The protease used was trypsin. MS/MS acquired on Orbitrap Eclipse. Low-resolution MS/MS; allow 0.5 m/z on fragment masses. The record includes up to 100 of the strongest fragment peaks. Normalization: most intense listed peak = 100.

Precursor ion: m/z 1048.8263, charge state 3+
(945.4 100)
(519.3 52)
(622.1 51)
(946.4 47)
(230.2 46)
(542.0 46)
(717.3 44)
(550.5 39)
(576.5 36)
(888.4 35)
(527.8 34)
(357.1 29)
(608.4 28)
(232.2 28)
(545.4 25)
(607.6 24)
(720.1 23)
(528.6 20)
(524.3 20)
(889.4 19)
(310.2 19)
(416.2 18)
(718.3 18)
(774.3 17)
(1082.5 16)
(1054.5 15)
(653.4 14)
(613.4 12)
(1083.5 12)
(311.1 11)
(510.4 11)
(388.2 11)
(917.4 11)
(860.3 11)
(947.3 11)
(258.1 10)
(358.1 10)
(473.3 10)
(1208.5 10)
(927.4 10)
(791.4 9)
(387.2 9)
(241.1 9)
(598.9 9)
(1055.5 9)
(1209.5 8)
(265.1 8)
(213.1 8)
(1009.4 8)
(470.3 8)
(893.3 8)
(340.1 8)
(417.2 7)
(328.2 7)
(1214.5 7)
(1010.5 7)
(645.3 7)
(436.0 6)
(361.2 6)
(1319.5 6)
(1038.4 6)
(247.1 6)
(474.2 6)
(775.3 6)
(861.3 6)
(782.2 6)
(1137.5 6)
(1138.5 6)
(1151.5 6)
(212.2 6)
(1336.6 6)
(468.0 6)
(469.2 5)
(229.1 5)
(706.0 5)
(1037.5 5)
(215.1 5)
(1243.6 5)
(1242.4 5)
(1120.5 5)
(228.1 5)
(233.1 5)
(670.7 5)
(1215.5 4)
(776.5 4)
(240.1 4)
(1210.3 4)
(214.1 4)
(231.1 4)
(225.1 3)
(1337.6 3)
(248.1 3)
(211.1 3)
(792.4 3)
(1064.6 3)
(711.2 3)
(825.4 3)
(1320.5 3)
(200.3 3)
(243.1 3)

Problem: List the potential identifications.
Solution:
1) (tmt)-WEGDGNGHC(cam)PVLVGTQAQVQEEYEGR, probability 99%

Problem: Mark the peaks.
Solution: 215.1 y2-NH3 | 232.2 y2 | 361.2 y3 | 388.2 a1 | 416.2 b1 | 473.3 b7 2+ | 524.3 y4 | 542.0 b8 2+ | 545.4 b2 | 622.1 b9 2+ | 653.4 y5 | 717.3 b4 | 718.3 b4 isotope | 720.1 b11 2+ | 774.3 b5 | 775.3 b5 isotope | 791.4 y21 3+ | 888.4 b6 | 889.4 b6 isotope | 893.3 y7-NH3 | 927.4 b7-H2O | 945.4 b7 | 946.4 b7 isotope | 1009.4 y8 | 1054.5 a8 | 1082.5 b8 | 1083.5 b8 isotope | 1137.5 y9 | 1208.5 y10 | 1209.5 y10 isotope | 1242.4 b9 | 1319.5 y11-NH3 | 1320.5 y11-NH3 isotope | 1336.6 y11 | 1337.6 y11 isotope

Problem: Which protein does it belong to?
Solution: Polymeric immunoglobulin receptor (Pigr, O70570), residues 386 to 411.

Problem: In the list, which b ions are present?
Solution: b1, b2, b4, b5, b6, b7, b8, b9 and b11.

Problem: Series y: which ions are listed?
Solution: y2, y3, y4, y5, y8, y9, y10, y11 and y21.

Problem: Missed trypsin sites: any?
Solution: There are none.